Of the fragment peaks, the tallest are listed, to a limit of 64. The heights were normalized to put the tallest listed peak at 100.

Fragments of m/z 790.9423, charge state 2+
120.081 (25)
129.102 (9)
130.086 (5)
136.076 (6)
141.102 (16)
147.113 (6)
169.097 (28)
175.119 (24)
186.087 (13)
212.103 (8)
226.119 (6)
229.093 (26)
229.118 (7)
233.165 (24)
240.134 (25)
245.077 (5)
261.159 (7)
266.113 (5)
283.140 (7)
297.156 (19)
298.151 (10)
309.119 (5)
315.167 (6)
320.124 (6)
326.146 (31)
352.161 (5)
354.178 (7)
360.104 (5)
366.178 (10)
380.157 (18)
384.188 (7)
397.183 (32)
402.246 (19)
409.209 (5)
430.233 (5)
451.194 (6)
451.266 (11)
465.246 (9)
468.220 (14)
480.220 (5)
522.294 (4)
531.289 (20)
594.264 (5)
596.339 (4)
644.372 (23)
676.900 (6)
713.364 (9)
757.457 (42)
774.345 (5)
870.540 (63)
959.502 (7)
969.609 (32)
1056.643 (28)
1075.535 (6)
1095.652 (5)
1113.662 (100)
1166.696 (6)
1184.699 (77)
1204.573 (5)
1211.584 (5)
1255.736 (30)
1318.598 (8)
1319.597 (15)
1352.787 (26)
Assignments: y1+ at 175.119; y3+ at 402.246; y4+ at 531.289; y5+ at 644.372; y6+ at 757.457; y7+ at 870.540; y8+ at 969.609; y9+ at 1056.643; y10+ at 1113.662; y11+ at 1184.699; y12+ at 1255.736; y13+ at 1352.787; y13++ at 676.900; b2+ at 229.093; b3+ at 326.146; b4+ at 397.183; b5+ at 468.220; y10-H2O+ at 1095.652; y11-H2O+ at 1166.696; b3-NH3+ at 309.119; b4-NH3+ at 380.157; b5-NH3+ at 451.194; b7-H2O+ at 594.264; a3+ at 298.151; internal-PA-CO at 141.102; internal-PA at 169.097; internal-NP at 212.103; internal-PAA at 240.134; internal-NPA at 283.140; internal-PAAG at 297.156; internal-AGSV at 315.167; internal-NPAA at 354.178; internal-PAAGS at 384.188
Peptide: (+43.01)-ANPAAGSVILLENLR
Est. probability: 99%
Elemental formula: C68H117N21O22; Mass error: +1.2 ppm; Intensity explained: 76%; Source protein: Phosphoglycerate kinase 1 (PGK1, P00558); Location: 109-123; Species: Homo sapiens; Observed mass: 1579.870 Da

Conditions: Species: Homo sapiens. Conditions of this sample: clinical group: histologically normal; time: adult; material: CD4+ T cells; extract: basic reversed-phase peptide fractionation; method: basic reversed-phase fractionation, LTQ Orbitrap Elite; fraction: 17. Precursor fragmentation: HCD.